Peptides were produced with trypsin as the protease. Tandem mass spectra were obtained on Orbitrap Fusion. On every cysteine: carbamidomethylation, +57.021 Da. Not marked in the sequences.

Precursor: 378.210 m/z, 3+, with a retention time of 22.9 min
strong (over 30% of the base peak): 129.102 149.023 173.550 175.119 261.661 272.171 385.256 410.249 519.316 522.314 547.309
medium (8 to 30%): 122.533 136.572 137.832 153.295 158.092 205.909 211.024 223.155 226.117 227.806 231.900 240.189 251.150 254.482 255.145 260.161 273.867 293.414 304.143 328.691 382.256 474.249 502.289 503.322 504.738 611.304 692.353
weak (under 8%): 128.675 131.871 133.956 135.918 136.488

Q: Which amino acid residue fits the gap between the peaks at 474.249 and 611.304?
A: Gap 137.055: histidine (H), residue mass 137.059.

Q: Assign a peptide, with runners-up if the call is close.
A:
  RM(ox)LGHHLPR, probability 99%

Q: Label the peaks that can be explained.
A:
| m/z | ion |
|---|---|
| 175.119 | y1 |
| 272.171 | y2 |
| 385.256 | y3 |
| 522.314 | y4 |
| 261.661 | y4 2+ |
| 304.143 | b2 |
| 474.249 | b4 |
| 611.304 | b5 |
| 158.092 | y1-NH3 |
| 255.145 | y2-NH3 |
| 410.249 | b4-CH4SO |
| 547.309 | b5-CH4SO |
| 223.155 | int(HL-CO) |
| 251.150 | int(HL) |